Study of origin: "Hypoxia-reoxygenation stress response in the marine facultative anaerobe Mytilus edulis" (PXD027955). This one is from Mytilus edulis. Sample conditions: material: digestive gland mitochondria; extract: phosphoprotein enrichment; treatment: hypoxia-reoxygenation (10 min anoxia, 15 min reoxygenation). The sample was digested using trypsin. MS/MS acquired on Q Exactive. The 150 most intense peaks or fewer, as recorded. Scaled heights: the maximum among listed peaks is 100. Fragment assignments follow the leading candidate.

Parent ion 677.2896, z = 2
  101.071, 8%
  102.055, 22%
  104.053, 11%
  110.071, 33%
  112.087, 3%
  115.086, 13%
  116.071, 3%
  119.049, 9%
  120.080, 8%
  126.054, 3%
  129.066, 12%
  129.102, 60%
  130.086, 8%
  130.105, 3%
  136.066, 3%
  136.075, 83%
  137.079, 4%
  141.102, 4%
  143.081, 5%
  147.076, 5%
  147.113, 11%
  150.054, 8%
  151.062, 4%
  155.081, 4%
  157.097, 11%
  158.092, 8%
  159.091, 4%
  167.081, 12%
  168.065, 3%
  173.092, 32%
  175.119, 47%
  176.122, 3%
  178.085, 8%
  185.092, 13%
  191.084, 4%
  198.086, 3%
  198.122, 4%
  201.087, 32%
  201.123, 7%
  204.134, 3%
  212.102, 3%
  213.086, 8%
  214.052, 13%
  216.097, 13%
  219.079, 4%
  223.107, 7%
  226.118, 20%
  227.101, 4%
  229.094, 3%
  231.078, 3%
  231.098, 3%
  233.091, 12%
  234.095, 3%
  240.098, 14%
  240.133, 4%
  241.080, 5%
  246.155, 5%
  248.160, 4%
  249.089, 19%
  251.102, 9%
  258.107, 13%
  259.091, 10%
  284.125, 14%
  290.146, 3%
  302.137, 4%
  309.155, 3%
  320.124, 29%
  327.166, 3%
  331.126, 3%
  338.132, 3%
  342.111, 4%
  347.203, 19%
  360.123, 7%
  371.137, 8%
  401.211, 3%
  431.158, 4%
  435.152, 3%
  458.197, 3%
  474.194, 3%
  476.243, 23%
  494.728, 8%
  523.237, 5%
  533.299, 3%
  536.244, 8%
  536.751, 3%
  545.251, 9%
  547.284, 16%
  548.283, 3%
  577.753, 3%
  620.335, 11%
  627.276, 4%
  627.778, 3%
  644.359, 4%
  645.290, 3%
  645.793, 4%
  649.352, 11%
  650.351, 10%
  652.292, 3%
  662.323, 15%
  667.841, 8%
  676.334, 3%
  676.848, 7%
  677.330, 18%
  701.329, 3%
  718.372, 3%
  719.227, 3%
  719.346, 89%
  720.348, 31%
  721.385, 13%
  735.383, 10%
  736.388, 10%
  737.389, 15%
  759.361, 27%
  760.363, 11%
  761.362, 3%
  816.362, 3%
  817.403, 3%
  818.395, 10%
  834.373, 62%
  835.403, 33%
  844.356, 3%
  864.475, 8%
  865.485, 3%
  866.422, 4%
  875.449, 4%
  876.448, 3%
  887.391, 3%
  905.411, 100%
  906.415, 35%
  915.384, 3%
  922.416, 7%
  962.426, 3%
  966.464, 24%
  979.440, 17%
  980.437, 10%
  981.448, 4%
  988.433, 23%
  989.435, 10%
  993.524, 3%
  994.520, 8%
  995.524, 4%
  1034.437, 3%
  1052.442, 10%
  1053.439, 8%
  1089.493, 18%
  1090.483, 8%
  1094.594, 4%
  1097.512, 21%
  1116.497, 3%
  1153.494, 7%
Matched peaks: 102.06 imm(E), 104.05 imm(M), 112.09 imm(R-NH3), 158.09 y1-NH3, 159.09 imm(W), 173.09 a2, 175.12 y1, 176.12 y1 isotope, 201.09 b2, 246.16 y2, 284.13 b3-H2O, 302.14 b3, 320.12 int TM[+15.9949]A, 347.20 y3, 431.16 b4-H2O, 435.15 int TM[+15.9949]AD, 474.19 int GWET, 476.24 y4, 645.29 precursor-CH4SO 2+, 645.79 precursor-CH4SO 2+ isotope, 662.32 y5, 701.33 y6-H2O, 719.35 y6, 720.35 y6 isotope, 816.36 y7-H2O, 834.37 y7, 887.39 y8-H2O, 905.41 y8, 906.42 y8 isotope, 1034.44 y9-H2O, 1052.44 y9, 1053.44 y9 isotope, 1089.49 y10-CH4SO, 1153.49 y10
Matches: {"AETM[+15.9949]ADGWETAR": 0.99}
PTMs: oxidation on M4
Formula: C55H84N16O22S
Calculated monoisotopic mass: 1352.5667 Da
Precursor error: -1.5 ppm
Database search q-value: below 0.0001
Neutral mass: 1352.565 Da
Likely co-fragmented peptide: EQMMNTSTGSLR (2+), giving 258.11 b2, 533.30 y5, 620.34 y6, 721.39 y7, 966.46 y9, 1097.51 y10